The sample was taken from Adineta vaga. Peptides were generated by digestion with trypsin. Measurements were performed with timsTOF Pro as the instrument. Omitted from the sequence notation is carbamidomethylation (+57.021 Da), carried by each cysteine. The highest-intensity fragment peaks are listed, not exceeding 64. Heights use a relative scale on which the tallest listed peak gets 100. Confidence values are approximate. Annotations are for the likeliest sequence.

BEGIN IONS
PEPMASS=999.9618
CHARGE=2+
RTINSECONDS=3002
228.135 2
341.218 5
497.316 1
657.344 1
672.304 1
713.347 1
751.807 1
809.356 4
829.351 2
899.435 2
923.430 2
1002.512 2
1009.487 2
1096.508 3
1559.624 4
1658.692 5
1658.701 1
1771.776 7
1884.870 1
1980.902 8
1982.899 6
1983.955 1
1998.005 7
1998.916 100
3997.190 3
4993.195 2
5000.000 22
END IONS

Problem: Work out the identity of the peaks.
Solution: b2 (228.135) | b3 (341.218) | b5 (497.316) | b6 (657.344) | y5 (672.304) | y12 2+ (751.807) | y6 (809.356) | y8 (1009.487) | y9 (1096.508) | y13 (1559.624) | y14 (1658.701) | y15 (1771.776) | y16 (1884.870) | p (1998.916)

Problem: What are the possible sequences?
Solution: NIIVGCMDSSLHCYTTK, high

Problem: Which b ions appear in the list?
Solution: b2, b3, b5 and b6.